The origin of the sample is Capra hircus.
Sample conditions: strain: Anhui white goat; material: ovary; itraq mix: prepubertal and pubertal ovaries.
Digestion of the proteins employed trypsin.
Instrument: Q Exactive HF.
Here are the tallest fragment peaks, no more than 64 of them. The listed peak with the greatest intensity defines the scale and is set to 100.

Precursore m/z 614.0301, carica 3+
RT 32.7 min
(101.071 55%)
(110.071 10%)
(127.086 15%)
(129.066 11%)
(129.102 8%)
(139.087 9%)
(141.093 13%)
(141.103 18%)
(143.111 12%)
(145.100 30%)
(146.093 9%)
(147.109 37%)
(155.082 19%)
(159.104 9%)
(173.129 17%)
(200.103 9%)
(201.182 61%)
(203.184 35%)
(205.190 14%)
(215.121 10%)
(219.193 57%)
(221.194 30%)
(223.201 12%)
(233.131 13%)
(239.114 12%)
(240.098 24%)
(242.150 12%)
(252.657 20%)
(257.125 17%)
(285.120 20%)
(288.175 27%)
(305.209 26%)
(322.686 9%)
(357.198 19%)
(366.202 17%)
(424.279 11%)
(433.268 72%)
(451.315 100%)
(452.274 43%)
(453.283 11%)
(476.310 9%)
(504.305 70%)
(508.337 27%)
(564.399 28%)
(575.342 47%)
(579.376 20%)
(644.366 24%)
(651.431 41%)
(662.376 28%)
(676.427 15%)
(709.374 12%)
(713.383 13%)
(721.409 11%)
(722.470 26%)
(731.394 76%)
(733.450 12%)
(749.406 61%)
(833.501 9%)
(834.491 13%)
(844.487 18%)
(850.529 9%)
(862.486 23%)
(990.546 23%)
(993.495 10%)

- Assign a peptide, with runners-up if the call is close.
  [+304.2054]-QAASSLQQASLK[+304.2054] - 99%

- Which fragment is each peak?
  m/z 451.315: y1
m/z 564.399: y2
m/z 651.431: y3
m/z 722.470: y4
m/z 850.529: y5
m/z 433.268: b1
m/z 504.305: b2
m/z 575.342: b3
m/z 662.376: b4
m/z 749.406: b5
m/z 862.486: b6
m/z 990.546: b7
m/z 833.501: y5-NH3
m/z 644.366: b4-H2O
m/z 731.394: b5-H2O
m/z 476.310: a2
m/z 721.409: a5
m/z 834.491: a6
m/z 200.103: int. QA
m/z 242.150: int. LQ
m/z 257.125: int. QQ
m/z 101.071: Q immonium
m/z 305.209: cleaved tag

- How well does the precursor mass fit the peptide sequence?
  The mass error is +0.5 ppm, as the calculated m/z is 614.0298.

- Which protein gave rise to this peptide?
  Stress-70 protein, mitochondrial (HSPA9, A0A452FBM2), residues 635 to 646; number of other genes with the same peptide: 1.